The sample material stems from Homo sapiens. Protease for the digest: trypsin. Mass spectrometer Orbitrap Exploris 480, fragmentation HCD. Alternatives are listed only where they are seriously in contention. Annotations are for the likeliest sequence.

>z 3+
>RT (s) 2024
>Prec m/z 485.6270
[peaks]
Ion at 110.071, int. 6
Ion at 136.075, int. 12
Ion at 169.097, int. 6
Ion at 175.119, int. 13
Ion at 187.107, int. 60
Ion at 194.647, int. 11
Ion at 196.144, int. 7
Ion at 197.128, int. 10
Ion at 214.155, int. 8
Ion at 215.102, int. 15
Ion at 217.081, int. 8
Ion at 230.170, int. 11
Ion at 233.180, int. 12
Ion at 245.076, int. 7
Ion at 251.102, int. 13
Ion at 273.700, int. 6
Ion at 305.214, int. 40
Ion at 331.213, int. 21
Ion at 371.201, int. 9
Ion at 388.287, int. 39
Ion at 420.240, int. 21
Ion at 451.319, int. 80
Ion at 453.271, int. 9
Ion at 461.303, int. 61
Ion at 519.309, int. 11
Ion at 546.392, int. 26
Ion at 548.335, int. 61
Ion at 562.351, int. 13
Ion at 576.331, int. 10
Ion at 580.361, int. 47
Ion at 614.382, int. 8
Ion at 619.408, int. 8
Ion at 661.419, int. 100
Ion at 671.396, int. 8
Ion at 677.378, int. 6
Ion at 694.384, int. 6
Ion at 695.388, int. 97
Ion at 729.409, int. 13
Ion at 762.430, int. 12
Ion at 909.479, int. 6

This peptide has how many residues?
The peptide has 7 residues.

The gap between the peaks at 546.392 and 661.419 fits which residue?
Observed difference: 115.027. Matching residue: aspartate (D). Residue mass: 115.027.

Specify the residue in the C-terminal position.
Lysine, written K.

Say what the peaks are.
451.319 = y1 +K[+304.2071], 580.361 = y2 +E, 695.388 = y3 +D, 909.479 = y5 +DV, 671.396 = y6++ +K[+304.2071], 546.392 = b2 +IK[+304.2071], 273.700 = b2++, 661.419 = b3 +D, 331.213 = b3++, 562.351 = y2-H2O, 677.378 = y3-H2O, 187.107 = internal DV-CO, 215.102 = internal DV, 217.081 = internal DE-CO, 245.076 = internal DE, 548.335 = internal K[+304.2071]D, 762.430 = internal K[+304.2071]DVD, 305.214 = tag ion

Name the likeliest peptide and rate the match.
IK[+304.2071]DVDEK[+304.2071]
Match confidence: 0.99

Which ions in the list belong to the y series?
y1, y2, y3, y5 and y6.

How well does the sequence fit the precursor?
The calculated m/z equals 485.6285; accordingly, the error equals -3.1 ppm.

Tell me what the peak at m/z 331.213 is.
You are looking at b3++ at m/z 331.213, which corresponds to the first 3 residues (IKD), charge 2+.